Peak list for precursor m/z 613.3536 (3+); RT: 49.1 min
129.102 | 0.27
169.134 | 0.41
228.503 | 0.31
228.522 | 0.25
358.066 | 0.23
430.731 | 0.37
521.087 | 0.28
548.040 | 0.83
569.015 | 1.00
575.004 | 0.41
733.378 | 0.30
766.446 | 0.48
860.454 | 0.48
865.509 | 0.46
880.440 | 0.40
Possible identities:
1. KGVAVPDVVIPM[+15.9949]SPLTAK (tentative, 60%)
Observed mass: 1837.039 Da
Explained peaks: y1-18 = 129.102, y8(2+) = 430.731, b8 = 766.446, y8 = 860.454, b9 = 865.509

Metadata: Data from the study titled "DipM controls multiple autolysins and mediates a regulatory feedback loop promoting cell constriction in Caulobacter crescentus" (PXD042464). organism=Caulobacter vibrioides. Formaldehyde-crosslinked cells grown in M2G with xylose were lysed (French press, Triton X-100), anti-FLAG magnetic bead pull-down, on-bead trypsin digestion, C18 cleanup, LC-MS/MS on Q Exactive Plus. Recorded for this sample: strain: NA1000 derivative; material: cells; extract: anti-FLAG co-immunoprecipitation after formaldehyde crosslinking. Digestion protease: trypsin. Acquisition details: instrument Q Exactive Plus, fragmentation HCD.